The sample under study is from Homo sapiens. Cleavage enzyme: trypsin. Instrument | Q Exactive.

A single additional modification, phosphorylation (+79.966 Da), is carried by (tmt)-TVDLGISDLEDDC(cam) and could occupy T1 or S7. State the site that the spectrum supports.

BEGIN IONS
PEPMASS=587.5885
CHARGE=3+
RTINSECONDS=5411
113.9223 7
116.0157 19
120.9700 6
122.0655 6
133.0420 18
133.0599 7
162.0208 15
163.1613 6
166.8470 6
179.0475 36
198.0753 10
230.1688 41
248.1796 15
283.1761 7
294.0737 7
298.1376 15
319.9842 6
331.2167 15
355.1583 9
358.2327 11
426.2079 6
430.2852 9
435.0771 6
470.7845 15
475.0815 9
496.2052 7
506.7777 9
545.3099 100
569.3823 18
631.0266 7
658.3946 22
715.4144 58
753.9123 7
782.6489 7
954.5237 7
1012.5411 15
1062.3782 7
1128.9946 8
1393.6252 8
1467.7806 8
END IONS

Evidence: b3 at 545.3099, b4 at 658.3946 and b5 at 715.4144. Fits S7. Does not fit T1. So it is S7: (tmt)-TVDLGIS(ph)DLEDDC(cam).

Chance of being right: 99%
Fragment annotation: 545.3099 -> b3; 715.4144 -> b5; 230.1688 -> tag ion; 179.0475 -> y1; 658.3946 -> b4; 133.0420 -> immonium C(cam); 1012.5411 -> b8-H3PO4; 331.2167 -> b1; 430.2852 -> b2; 294.0737 -> y2